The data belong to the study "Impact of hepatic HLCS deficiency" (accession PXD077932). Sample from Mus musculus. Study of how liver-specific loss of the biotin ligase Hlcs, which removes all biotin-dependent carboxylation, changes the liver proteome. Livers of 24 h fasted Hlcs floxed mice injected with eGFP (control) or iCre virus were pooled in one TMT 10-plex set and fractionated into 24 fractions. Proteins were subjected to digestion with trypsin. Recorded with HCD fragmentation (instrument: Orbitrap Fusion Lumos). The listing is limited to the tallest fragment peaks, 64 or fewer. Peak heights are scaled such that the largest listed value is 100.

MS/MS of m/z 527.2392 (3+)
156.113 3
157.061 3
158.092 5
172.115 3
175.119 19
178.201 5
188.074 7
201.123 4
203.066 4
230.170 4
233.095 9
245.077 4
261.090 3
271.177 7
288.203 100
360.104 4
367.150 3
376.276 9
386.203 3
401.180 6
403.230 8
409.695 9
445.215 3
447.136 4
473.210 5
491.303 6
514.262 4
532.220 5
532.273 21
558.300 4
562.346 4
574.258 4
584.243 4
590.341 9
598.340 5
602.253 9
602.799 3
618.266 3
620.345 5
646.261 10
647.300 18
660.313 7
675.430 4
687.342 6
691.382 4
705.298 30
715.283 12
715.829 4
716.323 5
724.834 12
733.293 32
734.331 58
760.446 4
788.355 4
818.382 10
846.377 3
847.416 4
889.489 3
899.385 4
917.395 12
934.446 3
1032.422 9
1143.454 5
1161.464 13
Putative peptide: MEDRNSLSDEDLR 0.99
Formula: C61H102N20O27S; Precursor mass error: +0.9 ppm; Matched intensity: 72%; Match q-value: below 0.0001; Protein match: Cytochrome P450 4A14 (Cyp4a14, O35728); Location: 297-309; Protein's organism: Mus musculus; Measured neutral mass: 1578.696 Da; Order not shown by the fragments: none
Marked peaks: 158.092 y1-NH3, 175.119 y1, 201.123 int SL, 203.066 int SD, 233.095 a2, 245.077 int ED, 261.090 b2, 271.177 y2-NH3, 288.203 y2, 360.104 int DED, 367.150 b6²⁺, 386.203 y3-NH3, 401.180 int EDR, 403.230 y3, 447.136 int SDED, 473.210 int DRNS, 514.262 y4-H2O, 532.220 b4, 532.273 y4, 602.799 y10²⁺, 618.266 a5, 646.261 b5, 647.300 y5, 660.313 y11²⁺, 705.298 a6, 715.283 b6-H2O, 715.829 y12-H2O²⁺, 716.323 y6-H2O, 724.834 y12²⁺, 733.293 b6, 734.331 y6, 818.382 a7, 846.377 b7, 847.416 y7, 934.446 y8